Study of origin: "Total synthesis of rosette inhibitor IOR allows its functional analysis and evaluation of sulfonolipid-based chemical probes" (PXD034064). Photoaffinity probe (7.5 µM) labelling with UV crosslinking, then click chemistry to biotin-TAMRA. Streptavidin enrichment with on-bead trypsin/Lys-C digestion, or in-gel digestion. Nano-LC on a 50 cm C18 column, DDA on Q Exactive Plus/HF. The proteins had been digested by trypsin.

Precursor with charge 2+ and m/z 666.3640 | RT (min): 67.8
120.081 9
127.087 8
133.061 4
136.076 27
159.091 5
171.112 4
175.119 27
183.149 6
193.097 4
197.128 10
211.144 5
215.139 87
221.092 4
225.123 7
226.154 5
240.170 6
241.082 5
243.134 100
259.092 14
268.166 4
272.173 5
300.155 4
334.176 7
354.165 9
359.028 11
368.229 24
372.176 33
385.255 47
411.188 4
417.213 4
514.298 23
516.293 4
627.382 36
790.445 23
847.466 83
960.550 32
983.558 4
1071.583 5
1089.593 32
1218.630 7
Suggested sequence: LEELGYIEPLR 0.99
Modified residues: none | Elemental formula: C61H98N14O19 | Precursor mass error: +0.1 ppm | Share of listed intensity explained: 89% | Bond coverage: 9 of 10 | Source protein: Imidazole glycerol phosphate synthase hisHF (PTSG_04501, F2U8R3) | Protein positions: 67-77 | Observed mass: 1330.713 Da | Order not shown by the fragments: P9-L10
Labelled peaks: y1+ at 175.12, y3+ at 385.26, y4+ at 514.30, y5+ at 627.38, y6+ at 790.45, y7+ at 847.47, y8+ at 960.55, y9+ at 1089.59, y10+ at 1218.63, b2+ at 243.13, b3+ at 372.18, y3-NH3+ at 368.23, y9-H2O+ at 1071.58, b2-H2O+ at 225.12, b3-H2O+ at 354.17, a2+ at 215.14, int. LG at 171.11, int. PL-CO at 183.15, int. GY-CO at 193.10, int. PL at 211.14, int. GY at 221.09, int. EE-H2O at 241.08, int. EE at 259.09, int. ELG at 300.16, int. LGY at 334.18, Y immonium at 136.08